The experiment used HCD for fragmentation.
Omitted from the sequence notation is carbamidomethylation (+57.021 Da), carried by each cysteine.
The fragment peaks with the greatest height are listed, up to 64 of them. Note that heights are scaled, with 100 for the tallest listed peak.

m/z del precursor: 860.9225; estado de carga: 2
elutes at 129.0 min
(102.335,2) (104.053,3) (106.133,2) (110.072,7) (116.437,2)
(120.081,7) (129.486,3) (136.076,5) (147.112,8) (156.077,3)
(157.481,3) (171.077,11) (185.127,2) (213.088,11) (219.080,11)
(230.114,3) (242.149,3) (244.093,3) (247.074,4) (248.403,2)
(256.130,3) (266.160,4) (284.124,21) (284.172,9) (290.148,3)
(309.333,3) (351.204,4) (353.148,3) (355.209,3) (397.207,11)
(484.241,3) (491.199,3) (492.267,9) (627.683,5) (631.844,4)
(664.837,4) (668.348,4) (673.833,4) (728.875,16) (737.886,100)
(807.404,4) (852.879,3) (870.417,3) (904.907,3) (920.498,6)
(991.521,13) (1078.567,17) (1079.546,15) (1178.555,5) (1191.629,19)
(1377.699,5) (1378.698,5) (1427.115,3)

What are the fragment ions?
147.112: y1, 284.172: y2, 355.209: y3, 492.267: y4, 807.404: y7, 920.498: y8, 991.521: y9, 1078.567: y10, 1191.629: y11, 631.844: y12 2+, 1377.699: y13, 737.886: y14 2+, 247.074: b2, 266.160: y2-H2O, 728.875: y14-H2O 2+, 219.080: a2, 185.127: internal AL, 213.088: internal PN[Deamidated], 284.124: internal PN[Deamidated]A, 397.207: internal PN[Deamidated]AL, 484.241: internal PN[Deamidated]ALS, 104.053: immonium M, 110.072: immonium H, 1378.698: y13 isotope

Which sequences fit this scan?
DMPN[Deamidated]ALSALSDLHAHK, near certain, 99%

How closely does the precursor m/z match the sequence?
Against the calculated m/z of 860.9198, the error is +3.2 ppm.

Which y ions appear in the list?
y1, y2, y3, y4, y7, y8, y9, y10, y11, y12, y13 and y14.

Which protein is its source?
Hemoglobin subunit alpha (HBA1, P69905), residues 76 to 91.

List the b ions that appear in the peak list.
b2.